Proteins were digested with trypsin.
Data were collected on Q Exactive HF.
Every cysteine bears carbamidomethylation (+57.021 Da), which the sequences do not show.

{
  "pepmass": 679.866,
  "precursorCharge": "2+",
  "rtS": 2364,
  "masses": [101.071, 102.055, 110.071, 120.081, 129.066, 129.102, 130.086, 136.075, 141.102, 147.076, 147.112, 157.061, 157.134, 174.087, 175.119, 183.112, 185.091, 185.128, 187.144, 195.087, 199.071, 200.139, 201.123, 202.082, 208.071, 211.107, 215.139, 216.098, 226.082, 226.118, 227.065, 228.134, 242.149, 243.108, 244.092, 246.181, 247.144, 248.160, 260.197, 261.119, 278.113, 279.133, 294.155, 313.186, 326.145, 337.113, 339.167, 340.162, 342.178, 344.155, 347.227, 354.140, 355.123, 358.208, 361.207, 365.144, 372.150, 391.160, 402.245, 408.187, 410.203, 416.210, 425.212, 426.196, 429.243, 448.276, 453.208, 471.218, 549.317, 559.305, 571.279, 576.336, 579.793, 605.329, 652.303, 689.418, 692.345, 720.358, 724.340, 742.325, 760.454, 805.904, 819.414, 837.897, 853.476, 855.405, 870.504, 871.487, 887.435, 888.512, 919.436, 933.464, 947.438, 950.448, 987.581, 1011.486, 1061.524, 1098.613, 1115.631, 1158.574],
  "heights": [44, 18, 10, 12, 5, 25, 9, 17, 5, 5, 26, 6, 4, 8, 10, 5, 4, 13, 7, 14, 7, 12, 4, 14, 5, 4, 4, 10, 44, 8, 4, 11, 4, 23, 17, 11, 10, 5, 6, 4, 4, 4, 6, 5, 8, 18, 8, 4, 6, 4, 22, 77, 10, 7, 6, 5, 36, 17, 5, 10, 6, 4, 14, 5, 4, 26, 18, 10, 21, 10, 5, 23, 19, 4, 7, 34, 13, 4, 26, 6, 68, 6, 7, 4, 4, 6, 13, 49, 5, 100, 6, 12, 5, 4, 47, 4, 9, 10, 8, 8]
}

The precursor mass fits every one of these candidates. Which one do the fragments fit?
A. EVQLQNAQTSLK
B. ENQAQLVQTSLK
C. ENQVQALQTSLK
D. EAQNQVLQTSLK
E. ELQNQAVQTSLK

The answer is ENQVQALQTSLK, option C. b and y ions with a match: 5 for A, 9 for B, 13 for C, 6 for D and 5 for E.

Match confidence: 0.99
Assigned peaks: y1 at 147.112 | y2 at 260.197 | y3 at 347.227 | y4 at 448.276 | y5 at 576.336 | y6 at 689.418 | y7 at 760.454 | y8 at 888.512 | y9 at 987.581 | y10 at 1115.631 | b2 at 244.092 | b3 at 372.150 | b4 at 471.218 | y1-H2O at 129.102 | y1-NH3 at 130.086 | y5-NH3 at 559.305 | y8-H2O at 870.504 | y8-NH3 at 871.487 | y10-NH3 at 1098.613 | y10-H2O++ at 549.317 | b2-H2O at 226.082 | b2-NH3 at 227.065 | b3-H2O at 354.140 | b3-NH3 at 355.123 | b4-H2O at 453.208 | b6-H2O at 652.303 | a1 at 102.055 | a2 at 216.098 | a3 at 344.155 | AL-CO internal at 157.134 | SL-H2O internal at 183.112 | AL internal at 185.128 | QV-CO internal at 200.139 | SL internal at 201.123 | QV internal at 228.134 | LQ internal at 242.149 | NQ internal at 243.108 | QAL internal at 313.186 | NQV internal at 342.178 | Imm-Q at 101.071